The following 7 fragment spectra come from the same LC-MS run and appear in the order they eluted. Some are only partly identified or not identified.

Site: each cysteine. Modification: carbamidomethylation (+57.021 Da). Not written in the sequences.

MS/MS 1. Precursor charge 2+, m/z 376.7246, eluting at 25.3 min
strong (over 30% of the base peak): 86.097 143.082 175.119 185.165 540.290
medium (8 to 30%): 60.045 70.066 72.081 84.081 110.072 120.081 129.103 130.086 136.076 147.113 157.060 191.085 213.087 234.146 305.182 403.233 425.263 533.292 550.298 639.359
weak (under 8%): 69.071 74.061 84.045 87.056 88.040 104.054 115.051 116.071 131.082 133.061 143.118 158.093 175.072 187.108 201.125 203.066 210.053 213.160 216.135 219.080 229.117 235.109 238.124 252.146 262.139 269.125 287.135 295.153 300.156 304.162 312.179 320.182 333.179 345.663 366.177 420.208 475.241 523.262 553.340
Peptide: unassigned

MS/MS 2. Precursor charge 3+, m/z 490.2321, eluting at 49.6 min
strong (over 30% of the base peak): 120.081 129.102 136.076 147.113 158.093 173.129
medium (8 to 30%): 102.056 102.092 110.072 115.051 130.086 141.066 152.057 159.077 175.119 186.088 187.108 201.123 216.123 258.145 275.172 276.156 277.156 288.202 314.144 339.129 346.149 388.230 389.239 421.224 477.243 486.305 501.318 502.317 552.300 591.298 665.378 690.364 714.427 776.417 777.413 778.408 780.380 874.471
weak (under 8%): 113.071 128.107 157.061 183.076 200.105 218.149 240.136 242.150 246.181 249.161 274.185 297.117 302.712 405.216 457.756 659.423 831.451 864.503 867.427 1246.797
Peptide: unidentified

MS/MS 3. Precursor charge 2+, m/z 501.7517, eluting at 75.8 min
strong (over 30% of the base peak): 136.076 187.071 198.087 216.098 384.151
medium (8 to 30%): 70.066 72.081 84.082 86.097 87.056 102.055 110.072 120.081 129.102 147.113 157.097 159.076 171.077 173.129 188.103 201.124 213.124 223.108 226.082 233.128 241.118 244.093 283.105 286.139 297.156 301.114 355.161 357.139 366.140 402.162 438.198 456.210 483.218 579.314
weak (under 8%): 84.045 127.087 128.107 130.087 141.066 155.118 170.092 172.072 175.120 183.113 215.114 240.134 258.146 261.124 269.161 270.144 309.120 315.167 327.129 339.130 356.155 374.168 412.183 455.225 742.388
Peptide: YPYPTFSK (35%); another sequence or form (65%)
Peak assignments: 136.076 (Imm-Y) | 70.066 (Imm-P) | 233.128 (a2) | 579.314 (y5) | 129.102 (y1-H2O) | 120.081 (Imm-F) | 147.113 (y1) | 84.082 (Imm-K-NH3) | 261.124 (b2) | 130.087 (y1-NH3) | 742.388 (y6)

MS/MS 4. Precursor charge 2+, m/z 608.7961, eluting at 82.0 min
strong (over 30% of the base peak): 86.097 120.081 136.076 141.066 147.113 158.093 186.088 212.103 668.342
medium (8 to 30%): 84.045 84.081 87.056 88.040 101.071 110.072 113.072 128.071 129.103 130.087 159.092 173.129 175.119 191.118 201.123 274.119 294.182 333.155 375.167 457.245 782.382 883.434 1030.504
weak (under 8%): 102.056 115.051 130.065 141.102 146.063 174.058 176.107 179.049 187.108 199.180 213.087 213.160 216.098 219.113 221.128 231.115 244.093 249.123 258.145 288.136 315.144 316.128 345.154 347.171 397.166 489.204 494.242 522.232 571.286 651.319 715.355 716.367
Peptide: no reliable match
Some peaks fit a peptide that may have been co-isolated: NAFTNPNYFK (2+), giving 147.113 (y1) | 186.088 (b2) | 294.182 (y2) | 333.155 (b3) | 457.245 (y3) | 571.286 (y4) | 668.342 (y5) | 782.382 (y6) | 883.434 (y7) | 1030.504 (y8)

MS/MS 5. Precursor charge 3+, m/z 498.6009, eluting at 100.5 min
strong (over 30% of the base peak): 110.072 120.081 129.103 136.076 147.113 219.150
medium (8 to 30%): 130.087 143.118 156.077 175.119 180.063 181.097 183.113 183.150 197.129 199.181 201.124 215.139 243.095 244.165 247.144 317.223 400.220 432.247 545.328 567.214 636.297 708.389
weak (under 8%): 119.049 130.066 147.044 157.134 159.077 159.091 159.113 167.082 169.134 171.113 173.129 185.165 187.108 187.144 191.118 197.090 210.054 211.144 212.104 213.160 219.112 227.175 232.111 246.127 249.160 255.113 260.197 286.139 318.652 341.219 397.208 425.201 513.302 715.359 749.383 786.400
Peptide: unidentified

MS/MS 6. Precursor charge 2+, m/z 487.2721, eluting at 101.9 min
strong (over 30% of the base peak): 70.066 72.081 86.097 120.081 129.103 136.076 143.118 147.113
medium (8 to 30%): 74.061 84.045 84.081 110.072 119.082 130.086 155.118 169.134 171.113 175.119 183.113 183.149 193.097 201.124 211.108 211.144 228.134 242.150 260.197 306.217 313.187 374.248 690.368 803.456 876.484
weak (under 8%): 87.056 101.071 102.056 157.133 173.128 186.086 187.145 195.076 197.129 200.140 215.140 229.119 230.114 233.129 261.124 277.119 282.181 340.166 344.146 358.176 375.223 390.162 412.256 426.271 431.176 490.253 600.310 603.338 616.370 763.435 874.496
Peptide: YPEIPNIK (55%); another sequence or form (45%)
Peak assignments: 86.097 (Imm-L/I) | 70.066 (Imm-P) | 136.076 (Imm-Y) | 147.113 (y1) | 129.103 (y1-H2O) | 260.197 (y2) | 130.086 (y1-NH3) | 84.081 (Imm-K-NH3) | 84.045 (Imm-E-H2O) | 390.162 (b3) | 87.056 (Imm-N) | 102.056 (Imm-E) | 261.124 (b2) | 233.129 (a2)
Likely also present: VALSIDDLK (2+), giving 171.113 (b2) | 375.223 (y3) | 490.253 (y4) | 603.338 (y5) | 690.368 (y6) | 803.456 (y7)

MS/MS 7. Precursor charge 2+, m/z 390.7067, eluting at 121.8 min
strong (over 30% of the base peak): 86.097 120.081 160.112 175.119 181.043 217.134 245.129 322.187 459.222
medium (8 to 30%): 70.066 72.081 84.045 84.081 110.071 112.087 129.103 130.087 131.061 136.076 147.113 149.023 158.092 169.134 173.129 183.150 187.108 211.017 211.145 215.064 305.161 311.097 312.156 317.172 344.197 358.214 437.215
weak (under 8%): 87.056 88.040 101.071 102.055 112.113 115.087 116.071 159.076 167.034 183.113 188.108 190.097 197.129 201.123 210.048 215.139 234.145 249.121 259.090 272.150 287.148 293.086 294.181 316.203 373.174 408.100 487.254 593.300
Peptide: unknown

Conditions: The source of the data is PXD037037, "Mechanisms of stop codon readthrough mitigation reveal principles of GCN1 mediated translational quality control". The study covers Caenorhabditis elegans and Homo sapiens. The enzyme used for digestion was trypsin. Run on Q Exactive HF, fragmented with HCD.